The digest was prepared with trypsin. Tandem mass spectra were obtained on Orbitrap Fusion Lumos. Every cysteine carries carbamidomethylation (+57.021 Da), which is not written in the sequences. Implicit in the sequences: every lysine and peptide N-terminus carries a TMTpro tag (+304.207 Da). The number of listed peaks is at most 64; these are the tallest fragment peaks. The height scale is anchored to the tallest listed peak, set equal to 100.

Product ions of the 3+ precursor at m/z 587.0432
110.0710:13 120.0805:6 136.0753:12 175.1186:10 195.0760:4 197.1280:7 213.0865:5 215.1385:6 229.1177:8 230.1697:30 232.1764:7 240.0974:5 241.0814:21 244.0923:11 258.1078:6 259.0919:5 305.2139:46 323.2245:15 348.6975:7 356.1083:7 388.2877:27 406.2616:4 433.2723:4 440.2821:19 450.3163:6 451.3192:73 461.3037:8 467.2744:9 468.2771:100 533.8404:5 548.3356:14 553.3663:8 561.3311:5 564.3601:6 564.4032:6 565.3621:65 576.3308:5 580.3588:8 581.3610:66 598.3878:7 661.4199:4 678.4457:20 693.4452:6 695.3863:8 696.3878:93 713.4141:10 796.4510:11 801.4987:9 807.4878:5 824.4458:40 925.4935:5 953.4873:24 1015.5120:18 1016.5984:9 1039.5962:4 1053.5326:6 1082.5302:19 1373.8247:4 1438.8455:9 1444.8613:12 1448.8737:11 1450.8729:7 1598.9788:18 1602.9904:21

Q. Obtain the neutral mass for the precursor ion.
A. The m/z less the proton mass (1.00728), all multiplied by 3, is 1758.108 Da.

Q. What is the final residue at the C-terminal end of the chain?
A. Lysine (K)

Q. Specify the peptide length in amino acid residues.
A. Peptide length = 7 residues.

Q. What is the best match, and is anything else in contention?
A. TKLDELK
Assignment confidence: high

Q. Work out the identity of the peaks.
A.
- 305.21: tag ion
- 406.26: b1
- 451.32: y1
- 533.84: b4++
- 564.40: y2
- 581.36: precursor-NH3+++
- 693.45: y3